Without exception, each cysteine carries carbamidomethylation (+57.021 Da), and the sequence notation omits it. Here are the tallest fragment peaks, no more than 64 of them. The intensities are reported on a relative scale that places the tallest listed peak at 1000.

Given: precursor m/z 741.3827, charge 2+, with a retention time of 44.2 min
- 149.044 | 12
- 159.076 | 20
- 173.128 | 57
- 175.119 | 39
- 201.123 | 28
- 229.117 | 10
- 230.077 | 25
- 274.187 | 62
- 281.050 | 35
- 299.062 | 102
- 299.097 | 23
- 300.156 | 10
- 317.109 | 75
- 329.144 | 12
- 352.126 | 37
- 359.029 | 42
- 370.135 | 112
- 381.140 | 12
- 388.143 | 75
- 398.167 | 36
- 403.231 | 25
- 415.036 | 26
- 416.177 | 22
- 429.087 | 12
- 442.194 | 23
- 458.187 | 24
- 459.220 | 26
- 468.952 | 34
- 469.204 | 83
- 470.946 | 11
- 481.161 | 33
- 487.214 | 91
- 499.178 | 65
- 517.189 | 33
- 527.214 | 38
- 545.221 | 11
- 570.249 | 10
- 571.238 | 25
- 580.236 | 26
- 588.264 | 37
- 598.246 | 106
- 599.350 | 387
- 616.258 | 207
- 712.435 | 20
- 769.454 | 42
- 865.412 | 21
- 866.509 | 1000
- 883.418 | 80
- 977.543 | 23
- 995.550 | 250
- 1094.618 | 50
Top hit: ASGGDVEPGLPVEVR
Confidence: 0.99
Mods: none
Elemental formula: C63H104N18O23
Cleavages seen: 10 of 14
Source protein: RNA-binding protein FXR2 (FXR2, P51116)
Order not shown by the fragments: A1-S2, G3-D5, P11-V12
Fragment annotation: {"b2": 159.076, "y1": 175.119, "int VE-28": 201.123, "int VE": 229.117, "int GGD": 230.077, "y2": 274.187, "int SGGD": 317.109, "int GGDV": 329.144, "b5-18": 370.135, "b5": 388.143, "y3": 403.231, "a6": 459.220, "b6-18": 469.204, "b6": 487.214, "a7": 588.264, "b7-18": 598.246, "y5": 599.350, "b7": 616.258, "y6": 712.435, "y7": 769.454, "y8": 866.509, "b10": 883.418, "y9-18": 977.543, "y9": 995.550, "y10": 1094.618}

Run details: Derived from Homo sapiens. Which fragmentation method? HCD.